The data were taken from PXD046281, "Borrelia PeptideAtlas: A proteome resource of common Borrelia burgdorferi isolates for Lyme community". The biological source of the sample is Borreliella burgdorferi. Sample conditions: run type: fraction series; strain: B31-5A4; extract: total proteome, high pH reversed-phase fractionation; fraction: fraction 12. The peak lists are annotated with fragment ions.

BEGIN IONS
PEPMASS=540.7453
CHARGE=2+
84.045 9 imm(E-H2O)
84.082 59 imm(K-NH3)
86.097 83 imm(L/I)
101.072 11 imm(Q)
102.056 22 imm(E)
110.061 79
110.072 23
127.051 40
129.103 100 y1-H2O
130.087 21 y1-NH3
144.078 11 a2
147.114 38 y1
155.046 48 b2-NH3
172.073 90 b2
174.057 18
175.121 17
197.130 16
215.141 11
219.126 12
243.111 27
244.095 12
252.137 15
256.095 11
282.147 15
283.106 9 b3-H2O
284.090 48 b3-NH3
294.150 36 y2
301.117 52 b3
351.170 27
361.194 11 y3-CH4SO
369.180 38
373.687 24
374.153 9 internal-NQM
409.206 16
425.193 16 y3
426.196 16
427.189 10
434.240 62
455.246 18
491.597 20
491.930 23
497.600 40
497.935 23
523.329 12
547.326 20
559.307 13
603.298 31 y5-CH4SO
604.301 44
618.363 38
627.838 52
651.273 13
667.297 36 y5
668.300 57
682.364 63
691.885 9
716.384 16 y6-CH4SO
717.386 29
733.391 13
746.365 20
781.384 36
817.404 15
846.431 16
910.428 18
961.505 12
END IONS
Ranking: {"GNEINQMM[Oxidation]K": 0.90, "GNEINQM[Oxidation]MK": 0.05}
Modified residues: oxidation on M8
Molecular formula: C42H73N13O16S2
Precursor error: +1.9 ppm